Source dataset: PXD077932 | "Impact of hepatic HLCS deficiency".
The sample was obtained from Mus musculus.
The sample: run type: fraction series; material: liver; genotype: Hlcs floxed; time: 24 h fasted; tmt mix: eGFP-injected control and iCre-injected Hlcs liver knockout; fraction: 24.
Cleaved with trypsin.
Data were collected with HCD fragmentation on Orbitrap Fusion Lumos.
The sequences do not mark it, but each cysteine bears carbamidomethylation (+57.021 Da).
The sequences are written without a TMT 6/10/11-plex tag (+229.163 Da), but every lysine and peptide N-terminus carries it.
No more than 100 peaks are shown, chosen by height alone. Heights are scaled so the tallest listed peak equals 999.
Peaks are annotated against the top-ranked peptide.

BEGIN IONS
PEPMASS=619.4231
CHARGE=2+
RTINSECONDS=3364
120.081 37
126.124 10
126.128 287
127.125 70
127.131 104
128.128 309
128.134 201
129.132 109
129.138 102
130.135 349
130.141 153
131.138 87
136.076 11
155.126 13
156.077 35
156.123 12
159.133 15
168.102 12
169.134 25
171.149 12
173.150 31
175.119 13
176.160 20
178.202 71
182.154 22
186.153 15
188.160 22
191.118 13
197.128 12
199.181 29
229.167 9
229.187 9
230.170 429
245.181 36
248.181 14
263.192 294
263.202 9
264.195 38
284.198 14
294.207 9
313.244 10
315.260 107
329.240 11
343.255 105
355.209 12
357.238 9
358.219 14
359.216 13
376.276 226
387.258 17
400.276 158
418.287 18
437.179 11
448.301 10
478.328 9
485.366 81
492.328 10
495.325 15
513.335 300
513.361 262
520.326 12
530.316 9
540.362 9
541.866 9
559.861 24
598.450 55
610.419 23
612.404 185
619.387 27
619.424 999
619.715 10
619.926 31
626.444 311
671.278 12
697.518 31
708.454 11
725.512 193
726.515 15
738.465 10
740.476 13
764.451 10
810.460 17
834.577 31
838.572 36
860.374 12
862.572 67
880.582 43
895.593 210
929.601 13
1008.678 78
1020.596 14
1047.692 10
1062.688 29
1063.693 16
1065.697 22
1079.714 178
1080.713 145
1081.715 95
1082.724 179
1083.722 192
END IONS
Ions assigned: 376.276 y1 +K, 513.335 y2 +H, 612.404 y3 +V, 838.572 y5 +LI, 895.593 y6 +G, 448.301 y6^2, 343.255 b1 +I, 400.276 b2 +G, 513.361 b3 +L, 626.444 b4 +I, 725.512 b5 +V, 862.572 b6 +H, 495.325 y2-18, 708.454 y4-17, 315.260 a1, 485.366 a3, 598.450 a4, 697.518 a5, 834.577 a6, 610.419 prec-18^2, 619.424 prec^2, 284.198 int GLI, 230.170 intact tag, 126.124 reporter, 126.128 reporter, 127.125 reporter, 127.131 reporter, 128.128 reporter, 128.134 reporter, 129.132 reporter, 129.138 reporter, 130.135 reporter, 130.141 reporter, 131.138 reporter, 619.926 prec^2+i, 726.515 b5+i
Hits:
  IGLIVHK (prob. 0.98)
Chemical formula: C53[13C]8H106N12[15N]2O12; Intensity explained: 72%; Backbone bonds with an ion: 6 of 6; From protein: 4-hydroxy-2-oxoglutarate aldolase, mitochondrial (Hoga1, Q9DCU9); Taxon: Mus musculus; Residues whose order the peaks leave open: none